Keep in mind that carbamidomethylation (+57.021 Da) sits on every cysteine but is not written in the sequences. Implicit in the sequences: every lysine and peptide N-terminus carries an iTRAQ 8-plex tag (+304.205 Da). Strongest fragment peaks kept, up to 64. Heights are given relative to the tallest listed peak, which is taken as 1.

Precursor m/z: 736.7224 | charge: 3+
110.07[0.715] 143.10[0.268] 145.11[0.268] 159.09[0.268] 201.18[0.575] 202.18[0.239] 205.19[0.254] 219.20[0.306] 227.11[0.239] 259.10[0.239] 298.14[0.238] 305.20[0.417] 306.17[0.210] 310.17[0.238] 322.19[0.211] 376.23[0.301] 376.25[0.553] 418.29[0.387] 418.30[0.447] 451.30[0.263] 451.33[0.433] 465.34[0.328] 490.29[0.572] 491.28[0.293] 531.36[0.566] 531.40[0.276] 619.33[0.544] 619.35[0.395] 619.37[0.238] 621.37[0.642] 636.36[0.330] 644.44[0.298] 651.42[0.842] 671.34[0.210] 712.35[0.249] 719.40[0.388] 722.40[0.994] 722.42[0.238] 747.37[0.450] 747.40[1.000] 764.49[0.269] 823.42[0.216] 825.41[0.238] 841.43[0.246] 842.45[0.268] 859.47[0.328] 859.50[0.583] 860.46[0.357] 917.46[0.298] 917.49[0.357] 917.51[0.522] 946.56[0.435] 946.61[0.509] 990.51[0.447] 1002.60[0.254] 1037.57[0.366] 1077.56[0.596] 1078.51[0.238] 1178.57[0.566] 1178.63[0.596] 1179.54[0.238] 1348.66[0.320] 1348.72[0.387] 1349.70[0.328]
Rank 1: ANEQLGLTSMHTLWFR
Probability: 0.99
Competing matches: none
Chemical formula: C92[13C]7H154N27[15N]O27S | Matched intensity: 34% | Bonds covered: 10 of 15 | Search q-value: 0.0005 | From protein: Peroxidasin (PXDN, A0ABI7VQP0) | Location: 1195-1210 | Protein's organism: Felis catus | Measured neutral mass: 2207.145 Da | Stretches of unproven order: T8-S9, T12-R16
Matched peaks:
* 722.40 = y5
* 859.47 = y6
* 990.51 = y7
* 1178.57 = y9
* 1348.66 = y11
* 376.25 = b1
* 490.29 = b2
* 619.33 = b3
* 747.40 = b4
* 860.46 = b5
* 917.51 = b6
* 1349.70 = b10
* 841.43 = y6-H2O
* 842.45 = y6-NH3
* 719.40 = a4
* 110.07 = immonium H
* 159.09 = immonium W

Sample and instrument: The sample is from Felis catus. Sample details: time: 7 days post-infection. Digestion was done with trypsin. For these measurements the instrument was TripleTOF 5600.